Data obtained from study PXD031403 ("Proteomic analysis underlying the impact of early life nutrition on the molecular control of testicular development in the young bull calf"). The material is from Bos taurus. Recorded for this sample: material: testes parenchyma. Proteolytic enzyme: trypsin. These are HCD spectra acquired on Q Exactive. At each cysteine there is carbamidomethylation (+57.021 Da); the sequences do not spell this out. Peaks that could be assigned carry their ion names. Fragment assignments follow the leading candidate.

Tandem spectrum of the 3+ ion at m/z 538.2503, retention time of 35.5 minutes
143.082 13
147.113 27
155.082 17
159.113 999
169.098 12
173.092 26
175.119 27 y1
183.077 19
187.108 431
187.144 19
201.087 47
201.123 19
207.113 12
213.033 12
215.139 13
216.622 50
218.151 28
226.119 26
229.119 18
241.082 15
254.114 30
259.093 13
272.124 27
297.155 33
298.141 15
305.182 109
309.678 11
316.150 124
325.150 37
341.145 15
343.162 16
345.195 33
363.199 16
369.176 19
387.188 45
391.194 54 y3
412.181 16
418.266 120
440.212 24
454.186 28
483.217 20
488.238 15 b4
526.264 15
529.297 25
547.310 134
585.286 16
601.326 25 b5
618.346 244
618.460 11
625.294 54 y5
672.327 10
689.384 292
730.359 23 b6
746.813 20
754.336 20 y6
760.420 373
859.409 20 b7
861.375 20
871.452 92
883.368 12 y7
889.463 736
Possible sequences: {"KTEELEEESFSER": "good"}
Chemical formula: C67H105N17O29
Cleavages seen: 7 of 12
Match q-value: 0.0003
Source protein: Thyroid hormone receptor associated protein 3 (THRAP3, A0A3Q1NI32)
Further peaks fit a co-eluting peptide: SVEAAAELSAK, 2+, precursor 538.29. Ions: y1 147.113, b2 187.108, y2 218.151, y3 305.182, b3 316.150, b4 387.188, y4 418.266, y5 547.310, y6 618.346, y7 689.384, y8 760.420, y9 889.463